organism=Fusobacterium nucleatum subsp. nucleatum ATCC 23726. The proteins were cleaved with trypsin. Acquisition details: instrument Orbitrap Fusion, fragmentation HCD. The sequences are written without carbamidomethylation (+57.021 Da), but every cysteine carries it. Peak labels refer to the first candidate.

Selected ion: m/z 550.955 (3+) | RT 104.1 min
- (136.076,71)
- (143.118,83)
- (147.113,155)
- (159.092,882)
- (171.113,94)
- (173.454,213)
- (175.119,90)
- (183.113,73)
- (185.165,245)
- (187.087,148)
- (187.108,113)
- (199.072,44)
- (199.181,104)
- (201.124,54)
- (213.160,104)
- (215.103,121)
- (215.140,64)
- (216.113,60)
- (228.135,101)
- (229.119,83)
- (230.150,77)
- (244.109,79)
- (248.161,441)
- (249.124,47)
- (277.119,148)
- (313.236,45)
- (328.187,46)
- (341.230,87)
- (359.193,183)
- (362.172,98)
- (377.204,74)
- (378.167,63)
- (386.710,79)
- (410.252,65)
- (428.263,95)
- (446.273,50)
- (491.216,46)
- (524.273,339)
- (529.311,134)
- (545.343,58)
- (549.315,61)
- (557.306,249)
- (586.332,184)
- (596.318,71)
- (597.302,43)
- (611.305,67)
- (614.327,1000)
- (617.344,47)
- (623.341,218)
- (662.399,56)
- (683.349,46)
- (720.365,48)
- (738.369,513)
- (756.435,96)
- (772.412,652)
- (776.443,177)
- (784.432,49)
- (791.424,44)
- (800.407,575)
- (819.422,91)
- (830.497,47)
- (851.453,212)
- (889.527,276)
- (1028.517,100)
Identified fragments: y1 147.113, y2 248.161, y3 377.204, y4 524.273, y5 623.341, y6 738.369, y7 851.453, b3 341.230, b4 428.263, b5 557.306, b6 614.327, b7 800.407, b9 1028.517, y2-H2O 230.150, y3-H2O 359.193, y6-H2O 720.365, b4-H2O 410.252, b6-H2O 596.318, b6-NH3 597.302, a3 313.236, a5 529.311, a6 586.332, a7 772.412, IS-H2O internal 183.113, DV-CO internal 187.108, IS internal 201.124, DV internal 215.103, GW-CO internal 216.113, LD internal 229.119, GW internal 244.109, FE-CO internal 249.124, FE internal 277.119, LDV internal 328.187, DVF internal 362.172, FET internal 378.167, DVFE internal 491.216, immonium W 159.092
Peptide matches:
#1 RAISEGWLDVFETK (high)
Mods: none | Molecular formula: C75H115N19O23 | Monoisotopic mass: 1649.8413 Da | Explained intensity: 74% | Bond coverage: 11 of 13 | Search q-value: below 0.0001 | From protein: Oligopeptidase F (pepF, D5REC7) | Position in protein: 339-352 | Protein's organism: Fusobacterium nucleatum | Residues whose order the peaks leave open: R1-I3